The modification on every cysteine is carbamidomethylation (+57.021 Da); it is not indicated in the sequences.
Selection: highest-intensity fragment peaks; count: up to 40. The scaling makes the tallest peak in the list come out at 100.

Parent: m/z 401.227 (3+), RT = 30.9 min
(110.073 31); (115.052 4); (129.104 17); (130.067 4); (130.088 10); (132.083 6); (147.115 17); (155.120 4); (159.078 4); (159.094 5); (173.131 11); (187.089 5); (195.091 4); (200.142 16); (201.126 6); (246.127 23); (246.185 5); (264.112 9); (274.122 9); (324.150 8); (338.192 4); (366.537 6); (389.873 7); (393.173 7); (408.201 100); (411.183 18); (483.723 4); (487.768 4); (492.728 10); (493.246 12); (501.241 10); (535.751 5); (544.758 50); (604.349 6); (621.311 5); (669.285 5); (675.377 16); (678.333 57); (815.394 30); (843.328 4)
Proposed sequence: NIDAIAAEKEK (fairly high, 90%)
Modified residues: none
Chemical formula: C51H88N14O19
Theoretical neutral mass: 1200.6350 Da
Matched intensity: 13%
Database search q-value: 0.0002
Protein's organism: Carnobacterium divergens
Residues the ladder does not order: N1-I2, D3-I5, A6-E10
Peak assignments: 130.067 y2-NH3++; 130.088 y1-NH3; 147.115 y1; 200.142 a2; 338.192 y6++; 487.768 y9++; 675.377 y6

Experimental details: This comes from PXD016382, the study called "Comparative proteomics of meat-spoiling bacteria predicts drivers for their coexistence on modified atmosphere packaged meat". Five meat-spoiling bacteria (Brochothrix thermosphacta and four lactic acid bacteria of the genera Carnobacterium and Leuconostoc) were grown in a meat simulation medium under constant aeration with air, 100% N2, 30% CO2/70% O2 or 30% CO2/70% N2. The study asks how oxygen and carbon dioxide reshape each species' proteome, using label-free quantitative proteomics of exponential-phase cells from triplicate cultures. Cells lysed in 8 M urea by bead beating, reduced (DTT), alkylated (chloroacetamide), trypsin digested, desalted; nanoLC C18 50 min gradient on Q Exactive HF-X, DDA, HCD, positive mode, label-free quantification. Sample conditions: material: bacterial cells; medium: meat simulation medium; time: exponential growth phase. Proteolysis: trypsin. These are HCD spectra acquired on Q Exactive HF-X.